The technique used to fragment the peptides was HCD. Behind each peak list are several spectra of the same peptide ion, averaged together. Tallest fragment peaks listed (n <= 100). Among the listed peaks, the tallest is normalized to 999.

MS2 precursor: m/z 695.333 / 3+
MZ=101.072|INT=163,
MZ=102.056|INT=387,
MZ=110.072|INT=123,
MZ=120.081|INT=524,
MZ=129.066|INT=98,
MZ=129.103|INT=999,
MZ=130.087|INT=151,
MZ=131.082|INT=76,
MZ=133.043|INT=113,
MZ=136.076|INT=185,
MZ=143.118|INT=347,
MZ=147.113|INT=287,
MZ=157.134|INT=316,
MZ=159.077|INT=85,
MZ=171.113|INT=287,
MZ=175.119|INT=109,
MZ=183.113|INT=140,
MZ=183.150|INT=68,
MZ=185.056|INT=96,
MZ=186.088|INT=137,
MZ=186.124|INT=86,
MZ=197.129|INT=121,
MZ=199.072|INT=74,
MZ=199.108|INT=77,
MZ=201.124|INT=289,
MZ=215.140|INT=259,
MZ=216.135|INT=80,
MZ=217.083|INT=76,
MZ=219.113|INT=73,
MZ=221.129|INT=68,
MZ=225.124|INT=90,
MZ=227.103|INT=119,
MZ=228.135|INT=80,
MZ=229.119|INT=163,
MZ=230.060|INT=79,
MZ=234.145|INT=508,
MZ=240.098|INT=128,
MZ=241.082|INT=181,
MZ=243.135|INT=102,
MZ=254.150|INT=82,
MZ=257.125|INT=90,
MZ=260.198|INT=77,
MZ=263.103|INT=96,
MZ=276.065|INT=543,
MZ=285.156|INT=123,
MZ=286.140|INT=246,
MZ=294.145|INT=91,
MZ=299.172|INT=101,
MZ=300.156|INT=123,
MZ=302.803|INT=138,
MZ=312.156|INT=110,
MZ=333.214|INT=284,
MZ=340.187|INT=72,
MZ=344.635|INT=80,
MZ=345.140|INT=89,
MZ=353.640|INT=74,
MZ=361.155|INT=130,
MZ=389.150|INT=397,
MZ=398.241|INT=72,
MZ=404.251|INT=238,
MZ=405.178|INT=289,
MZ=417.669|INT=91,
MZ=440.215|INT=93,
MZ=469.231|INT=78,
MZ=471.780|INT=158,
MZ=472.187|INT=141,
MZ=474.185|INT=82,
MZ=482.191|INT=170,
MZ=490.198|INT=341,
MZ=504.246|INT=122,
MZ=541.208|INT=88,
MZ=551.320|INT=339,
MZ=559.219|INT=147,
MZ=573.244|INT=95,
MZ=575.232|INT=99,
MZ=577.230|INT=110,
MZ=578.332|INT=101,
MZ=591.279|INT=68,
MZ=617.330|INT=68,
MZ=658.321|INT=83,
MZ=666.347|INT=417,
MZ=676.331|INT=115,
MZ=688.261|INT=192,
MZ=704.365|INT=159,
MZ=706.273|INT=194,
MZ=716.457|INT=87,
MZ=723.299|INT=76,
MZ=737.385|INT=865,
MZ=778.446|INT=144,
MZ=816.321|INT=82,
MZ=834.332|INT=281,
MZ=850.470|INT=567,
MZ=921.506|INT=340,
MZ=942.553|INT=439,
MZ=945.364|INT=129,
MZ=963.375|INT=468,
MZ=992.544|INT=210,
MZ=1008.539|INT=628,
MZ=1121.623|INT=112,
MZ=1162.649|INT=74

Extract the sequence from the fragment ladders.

The uncharged mass of the precursor at m/z 695.333 (3+) is 2082.977 Da.

y-ion series, C-terminus onward, starting at 19.018 (water plus a proton):
y1 147.113: +128.095 = K
y2 234.145: +87.032 = S
y3 333.214: +99.069 = V
y4 404.251: +71.037 = A
y5 551.320: +147.069 = F
y6 666.347: +115.027 = D
y7 737.385: +71.038 = A
y8 850.470: +113.085 = L/I
y9 921.506: +71.036 = A
y10 1008.539: +87.033 = S
y11 1121.623: +113.084 = L/I
From: last y ion; to: whole peptide (MH+); difference: 962.36 = residues not identified by this step

The b series is read from the N-terminus and starts from a proton (1.007):
b ion 276.065: +275.058 = residues not identified by this step
b ion 389.150: +113.085 = L/I
b ion 490.198: +101.048 = T
b ion 577.230: +87.032 = S
b ion 706.273: +129.043 = E
b ion 834.332: +128.059 = Q
b ion 963.375: +129.043 = E

Together the steps give [275.058 Da]LTSEQELSALADFAVSK, with each open stretch written as its mass. Read L as L or I.

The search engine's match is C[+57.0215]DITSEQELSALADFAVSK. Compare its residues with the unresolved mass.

275.058 Da is C[+57.0215]D, whose residues add up to 275.058.
Total: 2082.978 Da calculated, 2082.977 Da from the precursor.

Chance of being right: 99%
Fragment matches: 101.07 (immonium Q) | 102.06 (immonium E) | 120.08 (immonium F) | 129.10 (y1-H2O) | 130.09 (y1-NH3) | 131.08 (SA-CO internal) | 133.04 (a1) | 143.12 (AV-CO internal) | 147.11 (y1) | 159.08 (SA internal) | 171.11 (AV internal) | 183.11 (LS-H2O internal) | 197.13 (IT-H2O internal) | 199.07 (SE-H2O internal) | 201.12 (LS internal) | 215.14 (IT internal) | 216.14 (y2-H2O) | 217.08 (SE internal) | 219.11 (FA internal) | 225.12 (EL-H2O internal) | 229.12 (DI internal) | 234.15 (y2) | 243.14 (EL internal) | 263.10 (DF internal) | 276.07 (b2) | 300.16 (LAD internal) | 333.21 (y3) | 345.14 (SEQ internal) | 361.16 (a3) | 389.15 (b3) | 404.25 (y4) | 405.18 (ADFA internal) | 472.19 (b4-H2O) | 474.19 (SEQE internal) | 490.20 (b4) | 551.32 (y5) | 559.22 (b5-H2O) | 577.23 (b5) | 666.35 (y6) | 688.26 (b6-H2O) | 706.27 (b6) | 737.39 (y7) | 816.32 (b7-H2O) | 834.33 (b7) | 850.47 (y8) | 921.51 (y9) | 945.36 (b8-H2O) | 963.38 (b8) | 1008.54 (y10) | 1121.62 (y11)